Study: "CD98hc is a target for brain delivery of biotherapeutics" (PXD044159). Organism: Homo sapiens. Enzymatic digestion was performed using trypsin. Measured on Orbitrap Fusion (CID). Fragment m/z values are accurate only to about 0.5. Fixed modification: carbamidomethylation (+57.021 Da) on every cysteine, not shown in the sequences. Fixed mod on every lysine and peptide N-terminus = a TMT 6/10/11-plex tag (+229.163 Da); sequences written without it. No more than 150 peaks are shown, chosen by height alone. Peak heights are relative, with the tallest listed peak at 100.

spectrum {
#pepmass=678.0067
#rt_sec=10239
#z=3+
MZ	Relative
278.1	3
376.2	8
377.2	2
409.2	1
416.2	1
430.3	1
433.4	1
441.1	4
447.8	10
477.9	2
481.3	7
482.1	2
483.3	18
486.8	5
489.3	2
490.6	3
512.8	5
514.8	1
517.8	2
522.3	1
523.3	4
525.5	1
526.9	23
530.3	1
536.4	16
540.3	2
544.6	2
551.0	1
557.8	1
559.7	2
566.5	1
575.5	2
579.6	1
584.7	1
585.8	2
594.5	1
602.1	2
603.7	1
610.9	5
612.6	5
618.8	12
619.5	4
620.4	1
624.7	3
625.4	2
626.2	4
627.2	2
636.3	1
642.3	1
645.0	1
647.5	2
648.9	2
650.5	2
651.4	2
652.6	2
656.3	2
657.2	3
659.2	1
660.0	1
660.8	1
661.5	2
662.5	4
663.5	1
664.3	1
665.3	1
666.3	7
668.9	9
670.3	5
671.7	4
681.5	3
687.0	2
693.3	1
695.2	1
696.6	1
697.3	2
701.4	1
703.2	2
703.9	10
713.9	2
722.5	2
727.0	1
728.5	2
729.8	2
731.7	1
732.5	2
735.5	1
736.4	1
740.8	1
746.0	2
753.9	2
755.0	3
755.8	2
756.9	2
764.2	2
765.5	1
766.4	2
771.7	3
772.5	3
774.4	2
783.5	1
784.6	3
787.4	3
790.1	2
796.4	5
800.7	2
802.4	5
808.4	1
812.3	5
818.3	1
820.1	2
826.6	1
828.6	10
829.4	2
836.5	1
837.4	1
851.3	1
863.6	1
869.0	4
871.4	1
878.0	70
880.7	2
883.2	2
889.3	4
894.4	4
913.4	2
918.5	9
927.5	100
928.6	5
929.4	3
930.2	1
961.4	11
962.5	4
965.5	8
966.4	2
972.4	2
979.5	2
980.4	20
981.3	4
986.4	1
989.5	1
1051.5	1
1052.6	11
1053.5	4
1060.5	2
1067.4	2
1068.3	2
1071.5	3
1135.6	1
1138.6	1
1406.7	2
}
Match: LYIFQASPADAGQYVC
Match probability: 90%
Elemental formula: C90[13C]4H139N20[15N]O27S; Error: +0.4 ppm; Explained intensity: 52%; Bond coverage: 10 of 15; From protein: Basement membrane-specific heparan sulfate proteoglycan core protein (HSPG2, P98160); Protein positions: 2296-2311; Species: Homo sapiens; Neutral mass: 2030.998 Da; Specificity: one end was not made by the enzyme; Order taken from the database: L1-I3, F4-Q5, P8-A9, G12-Q13
Interpreted peaks: [(278.1, "y2"), (441.1, "y3"), (447.8, "b5²⁺"), (483.3, "b6²⁺"), (526.9, "b7²⁺"), (610.9, "b9²⁺"), (619.5, "b3"), (620.4, "b3 iso1"), (626.2, "y5"), (627.2, "y5 iso1"), (697.3, "y6"), (703.9, "b11²⁺"), (796.4, "b13²⁺"), (812.3, "y7"), (878.0, "b14²⁺"), (894.4, "b5"), (918.5, "b15-H2O²⁺"), (927.5, "b15²⁺"), (965.5, "b6"), (966.4, "b6 iso1"), (980.4, "y9"), (981.3, "y9 iso1"), (1052.6, "b7"), (1053.5, "b7 iso1"), (1067.4, "y10"), (1068.3, "y10 iso1")]